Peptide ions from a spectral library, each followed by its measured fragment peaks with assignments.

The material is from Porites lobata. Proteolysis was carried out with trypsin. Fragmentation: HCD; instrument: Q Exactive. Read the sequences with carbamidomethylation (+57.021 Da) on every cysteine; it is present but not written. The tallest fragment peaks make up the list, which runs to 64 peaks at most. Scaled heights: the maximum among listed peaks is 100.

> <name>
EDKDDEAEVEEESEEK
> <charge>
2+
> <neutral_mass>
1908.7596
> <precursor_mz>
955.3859
M/Z|Abundance|Ion
147.11|17|y1
199.07|4|
204.09|6|
217.08|5|a2
226.12|8|
227.10|8|
238.88|4|
240.13|5|
244.13|10|int(DK)
258.14|20|y2-H2O
276.16|24|y2
310.18|5|
337.15|10|
355.16|6|b3-H2O
358.14|4|
359.16|5|int(DKD)
373.17|6|b3
387.19|8|y3-H2O
405.20|7|y3
441.22|8|
452.18|7|
470.19|27|b4-H2O
488.20|14|b4
492.23|32|y4
514.18|4|
585.21|19|b5-H2O
603.22|13|b5
621.27|17|y5
645.22|6|
667.31|42|
696.25|8|
714.26|11|b6-H2O
732.26|8|
750.31|26|y6
767.28|5|
785.29|8|b7-H2O
793.39|5|
803.30|9|b7
808.28|7|
833.35|28|y14^2+
839.36|5|
861.35|7|y7-H2O
879.36|45|y7
890.87|9|y15^2+
896.32|4|
914.34|10|b8-H2O
932.35|8|b8
937.37|9|
938.50|7|
946.38|100|precursor-H2O^2+
976.45|7|
978.42|35|y8
1013.41|10|b9-H2O
1031.41|10|b9
1089.45|5|y9-H2O
1107.47|30|y9
1142.45|5|b10-H2O
1160.46|5|b10
1178.51|39|y10
1289.52|7|
1307.55|19|y11
1422.57|20|y12
1537.60|29|y13
1763.65|4|b15
Match probability: 99%